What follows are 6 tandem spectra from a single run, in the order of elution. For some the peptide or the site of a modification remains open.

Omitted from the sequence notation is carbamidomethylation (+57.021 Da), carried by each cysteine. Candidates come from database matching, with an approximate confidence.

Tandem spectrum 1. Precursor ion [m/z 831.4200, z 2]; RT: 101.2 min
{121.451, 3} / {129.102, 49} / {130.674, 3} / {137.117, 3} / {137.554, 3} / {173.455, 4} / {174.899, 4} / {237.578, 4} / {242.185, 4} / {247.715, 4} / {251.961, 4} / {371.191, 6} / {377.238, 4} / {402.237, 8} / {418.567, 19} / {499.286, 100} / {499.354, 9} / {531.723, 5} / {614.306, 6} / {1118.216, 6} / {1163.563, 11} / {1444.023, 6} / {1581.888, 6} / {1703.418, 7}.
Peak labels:
m/z 129.102: y1-H2O
m/z 242.185: b2
m/z 402.237: y4
m/z 499.286: b5
m/z 614.306: y6
m/z 1163.563: b11
Potential peptides: {"LKGEATVSFDDPPSAK": "75%"}

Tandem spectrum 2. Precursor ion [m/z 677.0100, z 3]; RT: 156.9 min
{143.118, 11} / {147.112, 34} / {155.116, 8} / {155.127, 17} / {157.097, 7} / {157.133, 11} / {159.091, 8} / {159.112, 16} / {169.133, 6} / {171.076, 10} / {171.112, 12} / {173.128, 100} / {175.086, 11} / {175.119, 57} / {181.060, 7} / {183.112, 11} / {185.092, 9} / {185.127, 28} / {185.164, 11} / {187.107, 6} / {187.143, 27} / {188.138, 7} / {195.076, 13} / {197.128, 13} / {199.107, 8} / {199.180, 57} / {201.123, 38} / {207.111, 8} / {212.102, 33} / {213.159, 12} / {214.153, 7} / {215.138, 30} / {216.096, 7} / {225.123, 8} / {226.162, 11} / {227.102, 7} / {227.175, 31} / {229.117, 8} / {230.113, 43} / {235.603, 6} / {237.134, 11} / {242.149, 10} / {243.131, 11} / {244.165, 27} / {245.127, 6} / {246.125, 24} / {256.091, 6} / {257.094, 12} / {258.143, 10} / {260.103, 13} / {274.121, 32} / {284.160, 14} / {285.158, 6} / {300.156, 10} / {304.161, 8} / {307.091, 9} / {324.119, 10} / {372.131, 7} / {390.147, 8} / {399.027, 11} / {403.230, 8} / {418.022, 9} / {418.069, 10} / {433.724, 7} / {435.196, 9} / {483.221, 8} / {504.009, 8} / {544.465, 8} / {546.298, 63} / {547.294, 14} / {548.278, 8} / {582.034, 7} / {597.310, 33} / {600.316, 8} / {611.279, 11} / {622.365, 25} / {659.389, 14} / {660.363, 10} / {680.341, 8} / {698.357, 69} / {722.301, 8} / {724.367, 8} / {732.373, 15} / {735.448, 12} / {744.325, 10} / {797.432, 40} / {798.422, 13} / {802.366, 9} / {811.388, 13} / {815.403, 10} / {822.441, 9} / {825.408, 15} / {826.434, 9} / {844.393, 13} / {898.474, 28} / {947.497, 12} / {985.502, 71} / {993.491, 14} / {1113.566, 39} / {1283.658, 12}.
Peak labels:
m/z 175.119: y1
m/z 246.125: a2
m/z 258.143: int(VTG)
m/z 274.121: b2
m/z 300.156: int(LEG)
m/z 304.161: y2
m/z 372.131: int(CTQ-H2O)
m/z 390.147: int(CTQ)
m/z 403.230: y3
m/z 548.278: y10-H2O^2
m/z 597.310: y5
m/z 680.341: y6-H2O
m/z 698.357: y6
m/z 797.432: y7
m/z 802.366: b7
m/z 898.474: y8
m/z 985.502: y9
m/z 1113.566: y10
m/z 1283.658: y12
Potential peptides: {"LCTQLEGLQSTVTGHVER picked at isotope +1": "90%"}
Cleavages seen: 12 of 17; From protein: Enhancer of mRNA-decapping protein 4 (EDC4, Q6P2E9); Location: 975-992

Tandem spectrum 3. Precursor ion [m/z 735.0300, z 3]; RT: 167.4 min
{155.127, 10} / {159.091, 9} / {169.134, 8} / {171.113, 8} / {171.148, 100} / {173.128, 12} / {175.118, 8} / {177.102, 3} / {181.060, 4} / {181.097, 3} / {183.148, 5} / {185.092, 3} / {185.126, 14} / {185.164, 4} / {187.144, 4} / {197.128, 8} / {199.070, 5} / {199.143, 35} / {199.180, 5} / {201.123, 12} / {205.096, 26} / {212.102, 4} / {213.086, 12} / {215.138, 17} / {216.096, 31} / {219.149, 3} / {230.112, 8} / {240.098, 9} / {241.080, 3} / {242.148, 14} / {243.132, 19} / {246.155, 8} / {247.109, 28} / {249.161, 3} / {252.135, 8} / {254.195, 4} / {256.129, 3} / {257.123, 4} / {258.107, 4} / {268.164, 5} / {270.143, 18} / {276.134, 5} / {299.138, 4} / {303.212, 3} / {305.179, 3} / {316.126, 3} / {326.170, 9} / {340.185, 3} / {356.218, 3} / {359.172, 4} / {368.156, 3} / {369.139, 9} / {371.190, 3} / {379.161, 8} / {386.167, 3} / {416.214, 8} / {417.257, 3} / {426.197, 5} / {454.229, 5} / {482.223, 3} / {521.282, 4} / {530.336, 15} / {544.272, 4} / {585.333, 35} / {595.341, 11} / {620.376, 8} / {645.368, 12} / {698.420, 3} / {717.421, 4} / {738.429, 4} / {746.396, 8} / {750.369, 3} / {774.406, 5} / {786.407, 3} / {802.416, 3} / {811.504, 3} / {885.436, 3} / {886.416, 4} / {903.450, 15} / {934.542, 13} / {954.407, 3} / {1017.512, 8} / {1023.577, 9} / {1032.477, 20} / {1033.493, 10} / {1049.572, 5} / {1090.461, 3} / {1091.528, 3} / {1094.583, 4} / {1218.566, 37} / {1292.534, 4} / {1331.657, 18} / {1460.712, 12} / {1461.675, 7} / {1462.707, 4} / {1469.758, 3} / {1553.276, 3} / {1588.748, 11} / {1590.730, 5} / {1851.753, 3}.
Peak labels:
m/z 159.091: imm(W)
m/z 171.148: a2
m/z 199.143: b2
m/z 268.164: b3-H2O
m/z 303.212: y2
m/z 371.190: int(LQ[Deamidated]Q)
m/z 417.257: y3
m/z 530.336: y4
m/z 645.368: y5
m/z 774.406: y6
m/z 885.436: y7-H2O
m/z 886.416: y7-NH3
m/z 903.450: y7
m/z 1032.477: y8
m/z 1218.566: y9
m/z 1331.657: y10
m/z 1460.712: y11
m/z 1588.748: y12
Potential peptides: {"VVSSLQ[Deamidated]QEIWEEEDLNRK": "60%", "VVSSLQQEIWEEEDLNRK picked at isotope +1": "20%", "VVSSLQQ[Deamidated]EIWEEEDLNRK": "5%"}
From protein: Nestin (NES, P48681); Location: 515-532

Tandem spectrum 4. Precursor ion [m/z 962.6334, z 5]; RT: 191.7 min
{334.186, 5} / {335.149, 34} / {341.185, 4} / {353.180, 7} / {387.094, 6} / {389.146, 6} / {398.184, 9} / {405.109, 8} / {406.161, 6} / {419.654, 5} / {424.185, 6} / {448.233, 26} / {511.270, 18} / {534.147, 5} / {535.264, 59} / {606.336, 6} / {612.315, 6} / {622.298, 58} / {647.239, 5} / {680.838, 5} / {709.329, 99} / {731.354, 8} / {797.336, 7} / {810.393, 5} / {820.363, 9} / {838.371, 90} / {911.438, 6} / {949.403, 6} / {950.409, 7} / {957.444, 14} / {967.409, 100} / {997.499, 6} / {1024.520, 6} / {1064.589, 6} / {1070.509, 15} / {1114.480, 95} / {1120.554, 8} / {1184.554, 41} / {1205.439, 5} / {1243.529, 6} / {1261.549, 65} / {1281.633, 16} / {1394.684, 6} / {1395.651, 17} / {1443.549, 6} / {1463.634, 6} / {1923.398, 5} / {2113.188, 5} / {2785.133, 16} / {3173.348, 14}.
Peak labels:
m/z 334.186: b3-CH4SO
m/z 335.149: y2
m/z 387.094: int(ECD-H2O)
m/z 389.146: int(CDI)
m/z 398.184: b3
m/z 405.109: int(ECD)
m/z 406.161: int(FEE)
m/z 424.185: int(FFE)
m/z 448.233: y3
m/z 511.270: b4
m/z 534.147: int(EECD)
m/z 535.264: y4
m/z 612.315: b5
m/z 622.298: y5
m/z 709.329: y6
m/z 820.363: y7-H2O
m/z 838.371: y7
m/z 949.403: y8-H2O
m/z 957.444: b8
m/z 967.409: y8
m/z 1070.509: b9
m/z 1114.480: y9
m/z 1120.554: b10-CH4SO
m/z 1184.554: b10
m/z 1243.529: y10-H2O
m/z 1261.549: y10
m/z 1395.651: b12
Potential peptides: {"LM[Oxidation]HLTSEELNPNPDKEKPPCNAQELEECDIFFEESSSLCR": "90%"}
Cleavages seen: 16 of 39; From protein: NudC domain-containing protein 1 (NUDCD1, Q96RS6); Location: 383-422

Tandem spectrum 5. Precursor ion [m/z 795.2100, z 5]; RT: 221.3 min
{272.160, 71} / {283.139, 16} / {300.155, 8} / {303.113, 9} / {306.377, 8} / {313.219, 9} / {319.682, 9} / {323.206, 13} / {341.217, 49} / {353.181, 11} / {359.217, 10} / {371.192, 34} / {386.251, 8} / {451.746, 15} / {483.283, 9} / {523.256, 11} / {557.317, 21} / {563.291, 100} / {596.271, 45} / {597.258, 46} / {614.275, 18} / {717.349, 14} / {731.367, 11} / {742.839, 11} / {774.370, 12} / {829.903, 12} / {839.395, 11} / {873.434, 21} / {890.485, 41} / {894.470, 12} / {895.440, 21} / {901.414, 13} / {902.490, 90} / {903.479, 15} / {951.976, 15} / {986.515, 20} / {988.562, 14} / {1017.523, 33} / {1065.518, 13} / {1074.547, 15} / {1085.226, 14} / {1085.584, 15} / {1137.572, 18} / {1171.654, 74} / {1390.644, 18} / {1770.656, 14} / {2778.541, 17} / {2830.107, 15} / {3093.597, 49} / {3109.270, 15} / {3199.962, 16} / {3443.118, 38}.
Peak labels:
m/z 323.206: int(PPK)
m/z 341.217: int(VLQ)
m/z 353.181: b3-H2O
m/z 371.192: b3
m/z 451.746: y8^2
m/z 563.291: y5
m/z 596.271: b5-H2O
m/z 597.258: b5-NH3
m/z 614.275: b5
m/z 774.370: y14^2
m/z 829.903: y15-H2O^2
m/z 895.440: y16^2
m/z 902.490: y8
m/z 951.976: y17^2
m/z 1017.523: y9
m/z 1074.547: y10
Potential peptides: {"QELNEPPKQSTSFLVLQEILESEEKGDPNKPSGFR picked at isotope +1": "80%"}

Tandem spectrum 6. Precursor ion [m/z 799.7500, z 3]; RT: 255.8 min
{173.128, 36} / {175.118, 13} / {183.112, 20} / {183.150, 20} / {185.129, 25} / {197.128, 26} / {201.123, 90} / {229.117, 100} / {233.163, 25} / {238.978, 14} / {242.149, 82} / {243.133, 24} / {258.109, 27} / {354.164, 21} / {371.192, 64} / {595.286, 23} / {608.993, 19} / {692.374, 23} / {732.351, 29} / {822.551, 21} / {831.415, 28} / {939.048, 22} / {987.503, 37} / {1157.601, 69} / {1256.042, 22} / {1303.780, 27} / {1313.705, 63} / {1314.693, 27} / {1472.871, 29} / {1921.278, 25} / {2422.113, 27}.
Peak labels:
m/z 175.118: y1
m/z 201.123: a2
m/z 229.117: b2
m/z 242.149: int(IQ)
m/z 243.133: int(EL)
m/z 258.109: int(QE)
m/z 371.192: int(IQE)
m/z 595.286: y5
m/z 732.351: y6
m/z 831.415: y7
m/z 987.503: y9
m/z 1157.601: y11
m/z 1313.705: y13
Potential peptides: {"EVIQELEELGVGIGVVHAGYER picked at isotope +1": "50%", "EVIQ[Deamidated]ELEELGVGIGVVHAGYER": "40%"}
From protein: DnaJ homolog subfamily C member 16 (DNAJC16, Q9Y2G8); Location: 183-204

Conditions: In terms of species, the sample is from Homo sapiens. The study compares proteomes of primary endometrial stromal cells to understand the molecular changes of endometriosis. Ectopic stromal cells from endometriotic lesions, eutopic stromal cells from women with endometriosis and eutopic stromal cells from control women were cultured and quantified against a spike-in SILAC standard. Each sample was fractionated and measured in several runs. Primary stromal cell lysates mixed with a heavy SILAC spike-in standard, digested, fractionated into about 6 fractions and analysed by LC-MS/MS on a Q Exactive Orbitrap. The sample: material: eutopic endometrial stromal cells; clinical group: control (no endometriosis); method: SILAC spike-in standard, Q Exactive LC-MS/MS. The digest was prepared with trypsin. Fragmented using HCD.